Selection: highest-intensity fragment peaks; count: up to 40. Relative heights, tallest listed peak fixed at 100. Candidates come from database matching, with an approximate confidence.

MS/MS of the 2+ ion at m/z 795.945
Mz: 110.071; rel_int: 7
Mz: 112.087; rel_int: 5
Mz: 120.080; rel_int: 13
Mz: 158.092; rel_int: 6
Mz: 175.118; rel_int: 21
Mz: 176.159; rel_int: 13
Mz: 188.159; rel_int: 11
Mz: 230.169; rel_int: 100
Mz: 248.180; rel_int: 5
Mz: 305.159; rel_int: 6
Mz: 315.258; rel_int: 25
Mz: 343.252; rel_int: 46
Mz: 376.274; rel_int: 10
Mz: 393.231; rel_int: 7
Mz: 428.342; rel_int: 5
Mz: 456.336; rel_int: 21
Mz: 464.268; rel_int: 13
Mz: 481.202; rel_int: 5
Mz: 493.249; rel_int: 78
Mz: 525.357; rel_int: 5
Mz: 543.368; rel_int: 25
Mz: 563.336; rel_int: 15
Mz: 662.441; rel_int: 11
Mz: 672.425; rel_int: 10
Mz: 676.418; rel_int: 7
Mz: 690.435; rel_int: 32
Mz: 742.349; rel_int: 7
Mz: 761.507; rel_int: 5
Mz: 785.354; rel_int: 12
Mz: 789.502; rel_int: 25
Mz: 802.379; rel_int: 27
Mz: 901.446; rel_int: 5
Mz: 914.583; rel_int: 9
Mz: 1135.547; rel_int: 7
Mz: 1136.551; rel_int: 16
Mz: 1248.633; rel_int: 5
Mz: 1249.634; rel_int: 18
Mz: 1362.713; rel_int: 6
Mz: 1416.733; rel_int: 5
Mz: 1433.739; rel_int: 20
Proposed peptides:
#1 [TMT6plex]-LLSFVPPDGNFR (confidence 0.99)
Formula: C72[13C]4H116N17[15N]O19
Monoisotopic mass: 1589.8769 Da
Matched intensity: 75%
Bond coverage: 7 of 11
Residues whose order the peaks leave open: P6-D8, G9-F11
Peak assignments: {"112.087": "Imm-R-NH3", "120.080": "Imm-F", "158.092": "y1-NH3", "175.118": "y1", "230.169": "tag ion", "305.159": "y2-NH3", "315.258": "a1", "343.252": "b1", "428.342": "a2", "456.336": "b2", "481.202": "internal-PPDGN", "493.249": "y4", "525.357": "b3-H2O", "543.368": "b3", "662.441": "a4", "672.425": "b4-H2O", "690.435": "b4", "761.507": "a5", "785.354": "y7-NH3", "789.502": "b5", "802.379": "y7", "901.446": "y8", "1135.547": "y10", "1248.633": "y11"}

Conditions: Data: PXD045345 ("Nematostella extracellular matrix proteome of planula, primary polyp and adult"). The sample comes from Nematostella vectensis. Sample details: material: decellularized mesoglea (extracellular matrix). Cleavage enzyme: trypsin. Measurements were performed with Q Exactive as the instrument.